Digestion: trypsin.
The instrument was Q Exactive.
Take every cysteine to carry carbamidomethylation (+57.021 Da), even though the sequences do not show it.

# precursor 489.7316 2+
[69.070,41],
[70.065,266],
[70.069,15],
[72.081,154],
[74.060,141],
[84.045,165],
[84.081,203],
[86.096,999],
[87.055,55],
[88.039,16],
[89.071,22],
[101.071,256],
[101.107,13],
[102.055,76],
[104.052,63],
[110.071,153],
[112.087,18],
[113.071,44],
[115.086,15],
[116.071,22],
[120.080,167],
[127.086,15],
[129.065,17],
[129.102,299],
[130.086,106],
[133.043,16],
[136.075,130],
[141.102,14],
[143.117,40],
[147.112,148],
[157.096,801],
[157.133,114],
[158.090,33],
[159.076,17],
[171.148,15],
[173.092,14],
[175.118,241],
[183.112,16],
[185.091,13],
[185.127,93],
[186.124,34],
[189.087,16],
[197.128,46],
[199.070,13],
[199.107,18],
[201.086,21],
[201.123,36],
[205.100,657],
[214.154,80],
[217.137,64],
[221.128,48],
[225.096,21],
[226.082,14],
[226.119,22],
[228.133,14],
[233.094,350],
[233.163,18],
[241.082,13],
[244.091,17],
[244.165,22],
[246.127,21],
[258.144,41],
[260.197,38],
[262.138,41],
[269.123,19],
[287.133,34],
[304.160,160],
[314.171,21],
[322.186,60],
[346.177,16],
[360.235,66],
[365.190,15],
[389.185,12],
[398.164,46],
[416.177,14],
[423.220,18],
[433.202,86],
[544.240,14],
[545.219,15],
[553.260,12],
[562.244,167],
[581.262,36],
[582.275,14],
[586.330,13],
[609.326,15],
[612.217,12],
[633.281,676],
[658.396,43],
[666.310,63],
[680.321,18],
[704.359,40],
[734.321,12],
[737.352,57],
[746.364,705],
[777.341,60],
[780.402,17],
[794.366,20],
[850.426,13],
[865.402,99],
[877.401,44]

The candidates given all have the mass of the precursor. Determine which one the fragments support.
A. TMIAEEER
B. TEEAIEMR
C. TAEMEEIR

Best fit: A
Matched fragment ions of the b and y series: 9 for A, 2 for B and 3 for C.

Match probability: 99%
Annotated peaks:
ion	m/z
a1+	74.060
Imm-E-H2O	84.045
Imm-L/I	86.096
Imm-E	102.055
Imm-M	104.052
Imm-R-NH3	112.087
int IA-CO	157.133
y1-NH3+	158.090
int AE-CO	173.092
y1+	175.118
int IA	185.127
int AE	201.086
a2+	205.100
b2+	233.094
y2-NH3+	287.133
y2+	304.160
int IAE	314.171
b3+	346.177
y3-NH3+	416.177
y3+	433.202
y4-NH3+	545.219
y4+	562.244
y5+	633.281
y6+	746.364
y7+	877.401